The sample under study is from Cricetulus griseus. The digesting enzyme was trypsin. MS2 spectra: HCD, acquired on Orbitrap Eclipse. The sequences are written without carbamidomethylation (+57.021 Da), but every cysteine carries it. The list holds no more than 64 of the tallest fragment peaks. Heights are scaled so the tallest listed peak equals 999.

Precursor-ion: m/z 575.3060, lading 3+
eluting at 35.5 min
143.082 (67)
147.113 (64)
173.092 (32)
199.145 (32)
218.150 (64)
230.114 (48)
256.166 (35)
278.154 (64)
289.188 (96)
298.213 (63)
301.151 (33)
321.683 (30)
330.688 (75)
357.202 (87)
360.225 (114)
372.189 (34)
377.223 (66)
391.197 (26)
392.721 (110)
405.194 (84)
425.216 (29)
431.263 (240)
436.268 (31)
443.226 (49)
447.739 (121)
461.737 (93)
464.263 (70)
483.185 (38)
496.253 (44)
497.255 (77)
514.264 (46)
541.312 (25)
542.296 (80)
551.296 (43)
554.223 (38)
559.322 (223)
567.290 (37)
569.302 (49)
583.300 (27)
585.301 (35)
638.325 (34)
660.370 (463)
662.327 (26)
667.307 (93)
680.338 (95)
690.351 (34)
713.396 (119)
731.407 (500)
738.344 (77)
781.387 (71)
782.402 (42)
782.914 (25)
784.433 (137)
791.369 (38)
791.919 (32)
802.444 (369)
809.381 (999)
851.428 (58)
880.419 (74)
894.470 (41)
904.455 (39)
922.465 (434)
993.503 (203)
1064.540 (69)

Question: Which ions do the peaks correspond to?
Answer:
809.381 → b8
731.407 → y8
660.370 → y7
922.465 → b9
802.444 → y9
431.263 → y5
559.322 → y6
993.503 → b10
784.433 → y9-H2O
713.396 → y8-H2O
360.225 → y4
392.721 → y9-H2O++
289.188 → y3
680.338 → b7
461.737 → b9++
357.202 → y8-H2O++
405.194 → b8++
542.296 → y6-NH3
497.255 → b10++
330.688 → y7++
781.387 → a8
464.263 → b5
1064.540 → b11
143.082 → b2
218.150 → y2
147.113 → y1
569.302 → precursor-H2O+++
230.114 → int TQ
551.296 → b6
894.470 → a9
904.455 → b9-H2O
791.369 → b8-H2O
483.185 → int HSEE
256.166 → b3
638.325 → b13-H2O++
372.189 → int AATQ
690.351 → y14-H2O++
301.151 → int ATQ
173.092 → int AT
436.268 → a5
321.683 → y7-H2O++
583.300 → b12++
662.327 → b7-H2O

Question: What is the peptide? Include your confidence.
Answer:
- AALAHSEEIAATQAAAAK (0.99)

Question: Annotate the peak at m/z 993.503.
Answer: At m/z 993.503 the ion is b10, which denotes the first 10 residues (AALAHSEEIA), charge 1+.

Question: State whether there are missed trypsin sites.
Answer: No.